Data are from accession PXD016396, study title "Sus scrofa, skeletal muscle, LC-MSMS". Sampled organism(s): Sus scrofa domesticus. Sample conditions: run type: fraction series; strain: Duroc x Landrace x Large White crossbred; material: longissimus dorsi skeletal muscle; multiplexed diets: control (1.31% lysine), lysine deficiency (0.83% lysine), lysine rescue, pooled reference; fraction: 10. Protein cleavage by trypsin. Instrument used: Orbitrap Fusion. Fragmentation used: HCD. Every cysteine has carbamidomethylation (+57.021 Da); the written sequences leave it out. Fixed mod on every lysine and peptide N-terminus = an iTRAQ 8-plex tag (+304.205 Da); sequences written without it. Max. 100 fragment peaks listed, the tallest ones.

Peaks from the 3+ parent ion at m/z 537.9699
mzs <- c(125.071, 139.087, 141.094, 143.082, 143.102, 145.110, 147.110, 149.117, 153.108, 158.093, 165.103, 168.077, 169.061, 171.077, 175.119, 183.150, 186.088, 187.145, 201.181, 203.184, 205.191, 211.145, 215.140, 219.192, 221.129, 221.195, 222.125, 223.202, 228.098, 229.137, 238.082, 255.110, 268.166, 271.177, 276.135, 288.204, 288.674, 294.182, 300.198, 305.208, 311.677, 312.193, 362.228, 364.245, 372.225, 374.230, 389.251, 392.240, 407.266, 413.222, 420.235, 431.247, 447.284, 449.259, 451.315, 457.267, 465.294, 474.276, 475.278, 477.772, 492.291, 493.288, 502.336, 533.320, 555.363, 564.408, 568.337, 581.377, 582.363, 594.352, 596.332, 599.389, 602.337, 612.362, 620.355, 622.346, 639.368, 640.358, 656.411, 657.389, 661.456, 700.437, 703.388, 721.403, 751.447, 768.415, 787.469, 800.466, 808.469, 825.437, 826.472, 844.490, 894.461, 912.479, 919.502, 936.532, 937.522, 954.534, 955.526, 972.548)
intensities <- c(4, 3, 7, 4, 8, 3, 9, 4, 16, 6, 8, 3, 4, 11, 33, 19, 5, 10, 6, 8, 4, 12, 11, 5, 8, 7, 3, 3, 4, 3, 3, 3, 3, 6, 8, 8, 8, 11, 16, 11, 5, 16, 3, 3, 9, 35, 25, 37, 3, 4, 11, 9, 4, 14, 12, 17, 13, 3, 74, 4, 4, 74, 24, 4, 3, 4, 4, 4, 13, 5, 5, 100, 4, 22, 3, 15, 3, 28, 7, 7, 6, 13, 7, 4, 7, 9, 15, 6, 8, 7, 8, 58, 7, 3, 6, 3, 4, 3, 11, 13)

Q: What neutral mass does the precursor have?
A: Applying (m/z − 1.00728) × 3 yields 1610.888 Da.

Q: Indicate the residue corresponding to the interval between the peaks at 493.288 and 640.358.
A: The two peaks differ by 147.070; this matches phenylalanine (F), residue mass 147.068.

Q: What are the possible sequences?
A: STFQGSTPLTIR
How sure: firm

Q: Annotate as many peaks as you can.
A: 175.119 (y1); 288.204 (y2); 389.251 (y3); 502.336 (y4); 599.389 (y5); 300.198 (y5^2); 700.437 (y6); 787.469 (y7); 844.490 (y8); 972.548 (y9); 493.288 (b2); 640.358 (b3); 768.415 (b4); 825.437 (b5); 912.479 (b6); 158.093 (y1-17); 271.177 (y2-17); 372.225 (y3-17); 581.377 (y5-18); 582.363 (y5-17); 826.472 (y8-18); 954.534 (y9-18); 955.526 (y9-17); 477.772 (y9-18^2); 475.278 (b2-18); 622.346 (b3-18); 894.461 (b6-18); 465.294 (a2); 612.362 (a3); 183.150 (int(PL-28)); 186.088 (int(QG)); 187.145 (int(LT-28)); 211.145 (int(PL)); 215.140 (int(LT)); 276.135 (int(FQ)); 294.182 (int(TPL-18)); 312.193 (int(TPL))

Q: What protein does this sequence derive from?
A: Ig-like domain-containing protein (A0A5G2QM05), residues 186 to 197 (not unique: other genes encoding it, 3).

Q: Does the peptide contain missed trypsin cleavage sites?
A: There are none.